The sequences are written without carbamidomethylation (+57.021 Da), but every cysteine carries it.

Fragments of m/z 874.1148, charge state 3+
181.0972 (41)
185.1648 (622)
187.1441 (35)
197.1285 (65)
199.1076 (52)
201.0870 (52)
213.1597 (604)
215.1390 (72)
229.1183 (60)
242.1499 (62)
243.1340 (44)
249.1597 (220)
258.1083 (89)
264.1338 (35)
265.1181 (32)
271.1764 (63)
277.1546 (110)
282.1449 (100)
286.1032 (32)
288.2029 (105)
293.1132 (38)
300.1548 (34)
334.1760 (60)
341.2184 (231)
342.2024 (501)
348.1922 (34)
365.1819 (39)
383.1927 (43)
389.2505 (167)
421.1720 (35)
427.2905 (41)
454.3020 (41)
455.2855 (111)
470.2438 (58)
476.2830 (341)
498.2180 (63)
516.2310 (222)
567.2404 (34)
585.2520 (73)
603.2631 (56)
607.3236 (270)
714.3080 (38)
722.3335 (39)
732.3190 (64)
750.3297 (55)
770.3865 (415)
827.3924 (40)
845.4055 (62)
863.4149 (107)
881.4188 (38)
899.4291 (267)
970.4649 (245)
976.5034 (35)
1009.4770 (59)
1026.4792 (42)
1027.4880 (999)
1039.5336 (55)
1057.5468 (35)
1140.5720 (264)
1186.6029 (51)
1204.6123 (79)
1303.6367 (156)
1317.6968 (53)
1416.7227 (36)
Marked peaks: 181.0972 (internal PT-18) | 185.1648 (a2) | 187.1441 (internal TI-28) | 197.1285 (internal TI-18) | 199.1076 (internal PT) | 201.0870 (internal AE) | 213.1597 (b2) | 215.1390 (internal TI) | 229.1183 (internal VQ[Deamidated]) | 242.1499 (internal LGA) | 243.1340 (internal Q[Deamidated]L) | 249.1597 (internal LY-28) | 258.1083 (internal GAE) | 265.1181 (internal EY-28) | 271.1764 (y2-17) | 277.1546 (internal LY) | 282.1449 (internal PTT-18) | 288.2029 (y2) | 293.1132 (internal EY) | 300.1548 (internal PTT) | 334.1760 (internal YLG) | 342.2024 (b3) | 348.1922 (internal SFL) | 389.2505 (y3) | 421.1720 (internal GAEY) | 427.2905 (a4) | 455.2855 (b4) | 476.2830 (y4) | 516.2310 (internal PTTTD) | 603.2631 (internal PTTTDS) | 607.3236 (y5) | 770.3865 (y6) | 881.4188 (y7-18) | 899.4291 (y7) | 970.4649 (y8) | 1009.4770 (y9-18) | 1026.4792 (y18-17^2+) | 1027.4880 (y9) | 1039.5336 (b10-18) | 1057.5468 (b10) | 1140.5720 (y10) | 1186.6029 (b11-18) | 1204.6123 (b11) | 1303.6367 (y11) | 1317.6968 (b12) | 1416.7227 (y12)
Putative peptide: LVQ[Deamidated]LPTTTDSFLYLGAEYMSTIR
Assignment confidence: 95%
Other candidates: n/a
Formula: C119H186N26O38S
Calculated monoisotopic mass: 2619.3142 Da
Mass error: +3.2 ppm
Explained intensity: 87%
Bond coverage: 15 of 22
Observed mass: 2619.323 Da
Residues the ladder does not order: L1-V2, P5-S10, I22-R23

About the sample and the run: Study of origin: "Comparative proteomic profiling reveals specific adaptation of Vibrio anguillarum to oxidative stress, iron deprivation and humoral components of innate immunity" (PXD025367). Sample details: organism: Vibrio anguillarum. The digest was prepared with trypsin. Fragment spectra were generated by HCD and measured on Q Exactive.